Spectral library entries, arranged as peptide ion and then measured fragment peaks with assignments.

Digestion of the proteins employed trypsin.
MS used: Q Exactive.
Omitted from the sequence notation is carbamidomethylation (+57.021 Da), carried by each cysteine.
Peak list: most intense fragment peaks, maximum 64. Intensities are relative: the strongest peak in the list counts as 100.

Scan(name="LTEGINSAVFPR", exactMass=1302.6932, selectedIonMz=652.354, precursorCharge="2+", x=np.array([101.071, 102.055, 114.092, 120.081, 129.102, 140.076, 142.122, 147.113, 152.107, 155.081, 169.133, 171.113, 172.110, 175.120, 185.165, 187.071, 187.145, 197.129, 203.103, 213.087, 213.160, 215.139, 219.150, 226.155, 231.098, 241.155, 244.165, 247.144, 249.208, 254.151, 255.135, 255.145, 271.144, 272.171, 283.140, 285.228, 288.120, 326.171, 337.211, 359.192, 368.209, 373.208, 383.193, 401.203, 419.239, 446.203, 486.294, 518.309, 530.299, 559.288, 589.346, 630.325, 676.378, 773.393, 790.420, 805.445, 845.423, 903.505, 944.466, 960.526, 991.528, 1071.556, 1089.570, 1190.619]), abundance=np.array([7, 8, 13, 12, 14, 4, 17, 10, 9, 6, 6, 5, 6, 14, 20, 6, 33, 32, 9, 4, 5, 27, 6, 9, 10, 7, 61, 7, 4, 9, 5, 14, 7, 28, 20, 8, 19, 9, 4, 4, 4, 7, 10, 14, 30, 8, 8, 23, 5, 6, 25, 8, 47, 11, 100, 4, 20, 15, 9, 64, 6, 6, 51, 9]), ion=["", "immonium E", "", "immonium F", "", "", "", "", "", "", "", "internal GI", "", "y1", "", "internal EG", "a2", "b2-H2O", "internal TE-CO", "internal TE-H2O", "", "b2", "internal VF-CO", "", "internal TE", "", "", "internal VF", "", "", "", "y2-NH3", "", "y2", "", "", "internal TEG", "b3-H2O", "", "", "", "a4", "b4-H2O", "b4", "y3", "", "", "y4", "", "", "y5", "", "y6", "y7-NH3", "y7", "", "", "y8", "", "y9", "", "y10-H2O", "y10", "y11"])
Probability correct: 0.99

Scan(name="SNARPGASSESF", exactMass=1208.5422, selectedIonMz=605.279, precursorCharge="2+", x=np.array([86.097, 102.055, 120.081, 129.056, 129.102, 131.071, 136.076, 143.118, 147.112, 149.081, 155.082, 157.062, 159.077, 166.086, 167.083, 167.156, 169.045, 173.091, 175.119, 187.100, 189.089, 199.072, 201.087, 201.129, 202.082, 205.107, 207.113, 216.097, 217.081, 223.116, 225.115, 228.135, 230.149, 235.108, 245.077, 253.118, 259.091, 259.122, 280.136, 286.103, 295.114, 298.142, 341.146, 345.177, 345.213, 429.220, 509.309, 592.267, 626.338, 654.331, 713.366, 715.377, 732.326, 741.364, 796.323, 800.401, 810.384, 828.396, 929.443, 957.439, 1016.477, 1026.463, 1044.471, 1207.603]), abundance=np.array([20, 47, 66, 27, 41, 54, 16, 10, 19, 35, 16, 12, 9, 100, 35, 18, 9, 13, 21, 12, 10, 20, 16, 18, 19, 11, 21, 19, 15, 19, 13, 8, 7, 13, 17, 75, 14, 18, 7, 8, 13, 9, 9, 28, 22, 40, 10, 12, 10, 25, 9, 8, 14, 20, 9, 13, 13, 26, 45, 75, 11, 8, 20, 23]), ion=["", "immonium E", "immonium F", "", "", "", "", "", "", "", "", "", "", "y1", "", "", "", "", "", "", "", "", "", "", "b2", "", "", "internal GAS", "", "", "", "", "", "y2-H2O", "", "y2", "", "", "", "", "", "", "", "", "", "b4", "", "", "a7", "b7", "a8", "", "", "b8", "", "a9", "b9-H2O", "b9", "a10", "b10", "a11", "b11-H2O", "b11", ""])
Probability correct: 0.99

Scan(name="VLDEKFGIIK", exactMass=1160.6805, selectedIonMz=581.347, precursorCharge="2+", x=np.array([84.081, 86.097, 87.048, 89.060, 101.069, 104.053, 114.091, 120.081, 129.102, 130.085, 133.074, 136.075, 143.118, 147.113, 159.099, 169.133, 171.113, 173.056, 173.129, 175.119, 185.165, 187.144, 201.123, 203.103, 210.149, 213.160, 215.139, 223.108, 229.117, 240.134, 243.121, 246.136, 260.197, 274.122, 281.124, 284.197, 294.181, 318.181, 328.187, 337.213, 365.218, 430.303, 446.276, 478.303, 495.217, 522.266, 559.360, 577.370, 588.347, 635.351, 642.382, 690.345, 690.455, 705.465, 777.386, 803.427, 816.496, 820.431, 834.507, 949.533, 949.545, 1062.620, 1161.548, 1161.685]), abundance=np.array([29, 100, 6, 9, 9, 4, 4, 19, 35, 20, 12, 8, 5, 26, 5, 5, 5, 4, 5, 13, 68, 13, 6, 7, 8, 23, 10, 4, 5, 5, 7, 19, 11, 4, 4, 4, 6, 4, 7, 6, 4, 9, 5, 8, 4, 5, 4, 18, 5, 5, 5, 13, 12, 9, 6, 6, 10, 4, 9, 14, 25, 23, 10, 13]), ion=["immonium K-NH3", "immonium L/I", "", "", "", "", "", "immonium F", "y1-H2O", "y1-NH3", "", "", "internal GI-CO", "y1", "", "", "internal GI", "", "", "", "a2", "", "internal LD-CO", "", "", "b2", "", "", "internal LD", "", "", "", "y2", "", "", "internal GII", "", "internal FGI", "b3", "", "", "y4", "internal KFGI", "", "", "", "", "y5", "", "", "", "", "", "y6", "", "", "y7-H2O", "", "y7", "y8", "", "y9", "", "precursor"])
Probability correct: 0.99

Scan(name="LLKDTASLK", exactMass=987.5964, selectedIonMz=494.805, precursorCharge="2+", x=np.array([70.065, 75.045, 84.081, 86.097, 101.071, 112.087, 115.086, 120.081, 129.102, 130.086, 136.076, 143.118, 143.156, 147.113, 154.050, 157.134, 173.093, 175.119, 176.107, 178.053, 185.150, 186.087, 187.144, 197.129, 199.181, 201.123, 218.150, 221.129, 227.175, 231.112, 235.075, 242.186, 244.165, 246.156, 249.123, 260.196, 261.146, 282.145, 317.178, 317.193, 318.144, 347.229, 362.203, 373.208, 427.303, 428.250, 461.727, 467.241, 485.235, 506.257, 519.315, 616.329, 616.379, 634.340, 653.326, 687.370, 740.357, 744.421, 760.433, 762.435, 803.410, 875.518, 987.411, 987.576]), abundance=np.array([12, 6, 31, 100, 6, 3, 3, 35, 50, 16, 5, 10, 21, 19, 3, 10, 3, 14, 16, 3, 14, 2, 4, 6, 26, 5, 3, 10, 3, 4, 5, 3, 7, 5, 3, 4, 7, 3, 6, 3, 2, 2, 3, 5, 3, 8, 3, 2, 3, 6, 7, 4, 2, 17, 3, 3, 9, 3, 3, 25, 2, 10, 5, 9]), ion=["", "", "immonium K-NH3", "immonium L/I", "", "", "", "", "y1-H2O", "y1-NH3", "", "", "", "y1", "", "", "", "", "", "", "", "", "", "", "a2", "y4-NH3^2", "", "", "b2", "", "", "y2-H2O", "", "", "", "y2", "", "", "", "", "", "y3", "", "y7-NH3^2", "", "", "", "", "", "", "y5", "y6-H2O", "", "y6", "", "", "", "y7-H2O", "", "y7", "", "y8", "", ""])
Probability correct: 0.99

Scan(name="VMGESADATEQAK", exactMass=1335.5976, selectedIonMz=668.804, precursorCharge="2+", x=np.array([104.053, 130.074, 141.066, 143.118, 146.060, 155.118, 159.076, 167.055, 171.112, 175.119, 187.071, 189.069, 203.103, 203.121, 218.150, 219.186, 228.098, 231.116, 269.092, 274.103, 286.118, 288.138, 297.087, 304.129, 314.112, 318.111, 329.181, 330.108, 332.124, 346.208, 347.167, 355.068, 359.027, 361.024, 366.666, 385.186, 402.185, 413.181, 418.204, 429.178, 475.250, 479.227, 505.234, 574.257, 576.298, 592.268, 608.271, 623.188, 629.184, 647.336, 675.305, 714.317, 732.327, 762.362, 785.352, 803.363, 821.323, 833.400, 902.430, 920.433, 1106.496, 1271.525, 1335.523, 1338.620]), abundance=np.array([7, 33, 6, 5, 4, 64, 11, 7, 5, 34, 10, 5, 13, 69, 6, 7, 4, 20, 5, 9, 16, 15, 7, 12, 39, 6, 6, 10, 27, 7, 5, 5, 29, 7, 5, 8, 8, 20, 5, 4, 7, 5, 5, 31, 8, 13, 6, 5, 8, 17, 9, 6, 67, 19, 12, 100, 4, 14, 49, 28, 40, 24, 10, 7]), ion=["immonium M", "", "", "", "", "", "", "", "", "", "", "", "", "a2", "y2", "", "", "b2", "", "internal GES", "", "b3", "", "", "", "internal MGE", "y3-NH3", "", "", "y3", "", "", "", "", "", "", "", "", "", "", "y4", "", "", "", "y5", "", "", "", "", "y6", "", "", "", "y7", "", "", "", "y8", "", "y9", "y11", "", "", ""])
Probability correct: 0.99